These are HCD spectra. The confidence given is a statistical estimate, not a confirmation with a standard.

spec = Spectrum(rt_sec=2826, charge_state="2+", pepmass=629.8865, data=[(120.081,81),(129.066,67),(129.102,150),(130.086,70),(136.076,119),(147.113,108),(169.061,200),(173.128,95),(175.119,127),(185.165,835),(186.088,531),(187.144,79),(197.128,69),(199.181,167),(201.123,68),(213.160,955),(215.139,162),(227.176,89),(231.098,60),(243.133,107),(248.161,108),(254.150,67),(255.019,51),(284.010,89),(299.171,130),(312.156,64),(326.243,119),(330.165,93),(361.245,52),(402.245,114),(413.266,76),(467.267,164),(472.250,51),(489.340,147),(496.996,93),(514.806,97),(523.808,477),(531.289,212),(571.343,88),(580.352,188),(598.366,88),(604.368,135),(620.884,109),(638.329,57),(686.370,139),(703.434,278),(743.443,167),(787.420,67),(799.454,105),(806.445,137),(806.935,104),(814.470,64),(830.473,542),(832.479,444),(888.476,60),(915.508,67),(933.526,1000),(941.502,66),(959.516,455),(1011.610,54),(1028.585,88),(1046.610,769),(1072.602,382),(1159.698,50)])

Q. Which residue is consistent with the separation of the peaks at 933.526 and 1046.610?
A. Observed 113.084, residue mass 113.084, matched to leucine or isoleucine (L/I).

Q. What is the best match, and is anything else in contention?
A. VLLTEVDKLTK, probability 0.99

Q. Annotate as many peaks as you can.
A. 147.113 is y(1)+ | 248.161 is y(2)+ | 361.245 is y(3)+ | 489.340 is y(4)+ | 604.368 is y(5)+ | 703.434 is y(6)+ | 832.479 is y(7)+ | 933.526 is y(8)+ | 467.267 is y(8)++ | 1046.610 is y(9)+ | 523.808 is y(9)++ | 1159.698 is y(10)+ | 580.352 is y(10)++ | 213.160 is b(2)+ | 326.243 is b(3)+ | 1011.610 is b(9)+ | 129.102 is y(1)-H2O+ | 130.086 is y(1)-NH3+ | 814.470 is y(7)-H2O+ | 915.508 is y(8)-H2O+ | 514.806 is y(9)-H2O++ | 571.343 is y(10)-H2O++ | 185.165 is a(2)+ | 620.884 is precursor-H2O++ | 187.144 is internal LT-CO | 197.128 is internal LT-H2O | 199.181 is internal LL-CO | 215.139 is internal LT | 227.176 is internal LL | 231.098 is internal TE | 312.156 is internal TEV-H2O | 330.165 is internal TEV

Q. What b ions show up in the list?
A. b2, b3 and b9.

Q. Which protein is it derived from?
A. Replication factor C subunit 3 (RFC3, P40938), residues 132 to 142.